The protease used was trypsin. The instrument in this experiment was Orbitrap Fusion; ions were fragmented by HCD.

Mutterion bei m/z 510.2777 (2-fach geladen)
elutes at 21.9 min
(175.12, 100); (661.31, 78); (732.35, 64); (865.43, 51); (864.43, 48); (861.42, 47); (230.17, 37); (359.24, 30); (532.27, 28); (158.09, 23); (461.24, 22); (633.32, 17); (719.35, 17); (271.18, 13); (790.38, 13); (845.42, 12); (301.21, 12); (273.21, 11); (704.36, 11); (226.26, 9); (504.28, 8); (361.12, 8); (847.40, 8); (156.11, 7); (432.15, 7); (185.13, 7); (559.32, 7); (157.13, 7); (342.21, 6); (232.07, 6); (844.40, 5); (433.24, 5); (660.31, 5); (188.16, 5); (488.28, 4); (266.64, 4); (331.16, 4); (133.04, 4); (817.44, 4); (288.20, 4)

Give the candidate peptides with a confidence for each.
1) (tmt)-AC(cam)AEALR (99%)

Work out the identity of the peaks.
175.12 -> y(1) | 661.31 -> b(4) | 732.35 -> b(5) | 230.17 -> tag ion | 359.24 -> y(3) | 532.27 -> b(3) | 158.09 -> y(1)-NH3 | 461.24 -> b(2) | 633.32 -> a(4) | 719.35 -> y(6) | 271.18 -> y(2)-NH3 | 301.21 -> b(1) | 273.21 -> a(1) | 704.36 -> a(5) | 504.28 -> a(3) | 361.12 -> internal-C(cam)AE | 432.15 -> internal-C(cam)AEA | 185.13 -> internal-AL | 559.32 -> y(5) | 157.13 -> internal-AL-CO | 342.21 -> y(3)-NH3 | 232.07 -> internal-C(cam)A | 433.24 -> a(2) | 488.28 -> y(4) | 133.04 -> immonium C(cam) | 288.20 -> y(2)